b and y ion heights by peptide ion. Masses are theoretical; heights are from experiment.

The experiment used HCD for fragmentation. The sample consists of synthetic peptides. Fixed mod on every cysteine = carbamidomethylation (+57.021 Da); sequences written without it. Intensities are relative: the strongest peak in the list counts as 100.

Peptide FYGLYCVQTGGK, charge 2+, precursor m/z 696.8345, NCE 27
'147.113' '2' <y1>;
'204.134' '2' <y2>;
'261.156' '7' <y3>;
'311.139' '33' <b2>;
'362.203' '14' <y4>;
'368.160' '58' <b3>;
'456.716' '7' <y8++>;
'481.245' '10' <b4>;
'490.262' '12' <y5>;
'513.258' '2' <y9++>;
'541.769' '3' <y10++>;
'589.330' '13' <y6>;
'623.300' '14' <y11++>;
'644.308' '3' <b5>;
'749.361' '43' <y7>;
'804.339' '2' <b6>;
'912.424' '81' <y8>;
'1025.508' '13' <y9>;
'1082.530' '100' <y10>;
'1245.593' '6' <y11>

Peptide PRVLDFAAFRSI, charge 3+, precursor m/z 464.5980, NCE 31
'219.134' '1' <y2>;
'233.660' '1' <b4++>;
'254.161' '4' <b2>;
'261.655' '2' <y4++>;
'291.174' '23' <b5++>;
'297.174' '4' <y5++>;
'353.230' '3' <b3>;
'364.708' '6' <b6++>;
'375.235' '10' <y3>;
'400.227' '2' <b7++>;
'466.314' '5' <b4>;
'522.303' '53' <y4>;
'581.341' '78' <b5>;
'587.330' '2' <b10++>;
'593.341' '100' <y5>;
'664.378' '29' <y6>;
'728.409' '43' <b6>;
'799.446' '12' <b7>;
'811.446' '3' <y7>;
'870.483' '2' <b8>

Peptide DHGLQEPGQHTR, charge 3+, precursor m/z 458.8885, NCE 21
'253.093' '43' <b2>;
'348.183' '100' <y6++>;
'413.226' '14' <y3>;
'423.199' '7' <b4>;
'551.257' '14' <b5>;
'561.786' '50' <y10++>;
'598.306' '7' <y5>;
'680.300' '43' <b6>;
'695.358' '29' <y6>

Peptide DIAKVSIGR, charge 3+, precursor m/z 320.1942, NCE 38
'175.119' '30' <y1>;
'229.118' '5' <b2>;
'232.140' '37' <y2>;
'330.214' '3' <y6++>;
'345.224' '16' <y3>;
'432.257' '82' <y4>;
'527.319' '1' <b5>;
'531.325' '100' <y5>;
'659.420' '4' <y6>;
'730.457' '1' <y7>

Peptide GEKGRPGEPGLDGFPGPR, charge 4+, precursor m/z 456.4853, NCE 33
'175.119' '7' <y1>;
'187.071' '3' <b2>;
'213.627' '33' <y4++>;
'272.172' '6' <y2>;
'329.193' '20' <y3>;
'406.206' '4' <b8++>;
'426.246' '100' <y4>;
'454.733' '2' <b9++>;
'483.244' '22' <b10++>;
'528.289' '3' <b5>;
'539.786' '13' <b11++>;
'597.299' '9' <b12++>;
'625.342' '2' <b6>;
'625.810' '23' <b13++>;
'630.336' '3' <y6>;
'648.323' '1' <y13++>;
'682.363' '1' <b7>;
'699.344' '2' <b14++>;
'745.363' '2' <y7>;
'811.406' '8' <b8>;
'965.480' '3' <b10>

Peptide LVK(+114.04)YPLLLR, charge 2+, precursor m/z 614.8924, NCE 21
'175.119' '6' <y1>;
'213.160' '12' <b2>;
'288.203' '5' <y2>;
'401.287' '3' <y3>;
'455.298' '37' <b3>;
'508.816' '100' <y7++>;
'558.350' '22' <y8++>;
'611.424' '44' <y5>;
'618.361' '22' <b4>;
'774.487' '62' <y6>;
'828.498' '2' <b6>;
'941.582' '3' <b7>;
'1016.625' '32' <y7>;
'1054.666' '4' <b8>

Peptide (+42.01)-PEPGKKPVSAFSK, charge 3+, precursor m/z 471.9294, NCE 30
'147.113' '10' <y1>;
'234.145' '20' <y2>;
'269.113' '10' <b2>;
'368.205' '6' <y7++>;
'381.213' '5' <y3>;
'432.253' '1' <y8++>;
'452.250' '3' <y4>;
'496.300' '3' <y9++>;
'524.811' '7' <y10++>;
'539.282' '12' <y5>;
'573.338' '100' <y11++>;
'637.859' '9' <y12++>;
'638.351' '9' <y6>;
'679.377' '3' <b6>;
'735.404' '30' <y7>;
'863.499' '7' <y8>;
'1048.615' '3' <y10>

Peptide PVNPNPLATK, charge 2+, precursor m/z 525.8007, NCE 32
'147.113' '14' <y1>;
'197.128' '65' <b2>;
'248.160' '11' <y2>;
'311.171' '52' <b3>;
'319.198' '11' <y3>;
'370.719' '9' <y7++>;
'427.740' '3' <y8++>;
'522.267' '8' <b5>;
'529.334' '42' <y5>;
'643.377' '13' <y6>;
'740.430' '90' <y7>;
'854.473' '100' <y8>;
'953.541' '26' <y9>

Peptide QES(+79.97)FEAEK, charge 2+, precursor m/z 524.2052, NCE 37
'147.113' '100' <y1>;
'258.108' '5' <b2>;
'276.155' '42' <y2>;
'347.193' '93' <y3>;
'476.235' '82' <y4>;
'623.304' '20' <y5>;
'790.302' '3' <y6>

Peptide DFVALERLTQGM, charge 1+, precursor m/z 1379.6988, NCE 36
'263.103' '18' <b2>;
'335.138' '4' <y3>;
'362.171' '41' <b3>;
'433.208' '56' <b4>;
'436.186' '3' <y4>;
'546.292' '25' <b5>;
'549.270' '3' <y5>;
'675.335' '15' <b6>;
'705.371' '49' <y6>;
'831.436' '27' <b7>;
'834.414' '7' <y7>;
'944.520' '5' <b8>;
'947.498' '5' <y8>;
'1018.535' '5' <y9>;
'1045.568' '4' <b9>;
'1117.603' '4' <y10>;
'1173.626' '6' <b10>;
'1230.648' '8' <b11>;
'1264.672' '100' <y11>

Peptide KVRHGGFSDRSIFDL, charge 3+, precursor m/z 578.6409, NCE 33
'132.102' '85' <y1>;
'228.171' '1' <b2>;
'247.129' '65' <y2>;
'261.169' '9' <b4++>;
'289.680' '8' <b5++>;
'318.190' '11' <b6++>;
'384.272' '8' <b3>;
'391.725' '13' <b7++>;
'394.197' '4' <y3>;
'435.241' '3' <b8++>;
'492.754' '4' <b9++>;
'507.281' '1' <y4>;
'521.331' '5' <b4>;
'570.805' '10' <b10++>;
'614.321' '17' <b11++>;
'635.374' '4' <b6>;
'670.863' '39' <b12++>;
'675.826' '2' <y12++>;
'744.397' '40' <b13++>;
'750.414' '4' <y6>;
'753.876' '10' <y13++>;
'801.910' '100' <b14++>;
'803.410' '25' <y14++>;
'865.441' '3' <y7>;
'952.473' '9' <y8>;
'984.501' '4' <b9>;
'1099.542' '1' <y9>;
'1156.563' '2' <y10>